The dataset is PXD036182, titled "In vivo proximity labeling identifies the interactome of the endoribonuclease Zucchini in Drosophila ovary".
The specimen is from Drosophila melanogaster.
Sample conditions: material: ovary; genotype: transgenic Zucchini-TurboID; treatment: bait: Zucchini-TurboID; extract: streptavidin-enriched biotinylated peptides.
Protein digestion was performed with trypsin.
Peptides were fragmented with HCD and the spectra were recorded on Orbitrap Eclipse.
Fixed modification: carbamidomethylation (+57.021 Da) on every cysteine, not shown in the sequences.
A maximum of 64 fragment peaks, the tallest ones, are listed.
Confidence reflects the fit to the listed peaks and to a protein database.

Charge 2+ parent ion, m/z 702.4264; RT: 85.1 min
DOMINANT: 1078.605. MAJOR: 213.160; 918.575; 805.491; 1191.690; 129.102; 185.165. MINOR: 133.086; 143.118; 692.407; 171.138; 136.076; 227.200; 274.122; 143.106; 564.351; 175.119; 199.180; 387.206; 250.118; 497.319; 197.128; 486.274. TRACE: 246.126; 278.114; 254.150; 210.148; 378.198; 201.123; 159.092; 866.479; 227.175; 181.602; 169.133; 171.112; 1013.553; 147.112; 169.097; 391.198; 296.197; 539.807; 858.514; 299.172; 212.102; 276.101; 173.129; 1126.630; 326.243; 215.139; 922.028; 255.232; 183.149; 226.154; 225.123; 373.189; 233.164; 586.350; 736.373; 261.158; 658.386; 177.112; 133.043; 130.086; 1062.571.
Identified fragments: 175.119 = y1+ +R, 564.351 = y4+ +YII, 692.407 = y5+ +Q, 805.491 = y6+ +L, 918.575 = y7+ +L, 1078.605 = y8+ +C, 539.807 = y8++, 1191.690 = y9+ +I, 213.160 = b2+ +VL, 326.243 = b3+ +I, 486.274 = b4+ +C, 185.165 = a2+, 199.180 = internal LI-CO, 227.175 = internal LI, 246.126 = internal IC-CO, 274.122 = internal IC, 387.206 = internal LIC, 133.043 = imm. C(cam), 136.076 = imm. Y
Candidate peptides:
1. VLICLLQYIIR (confident, 99%)
Explained intensity: 54%; Observed mass: 1402.838 Da; Order taken from the database: V1-L2, Y8-I10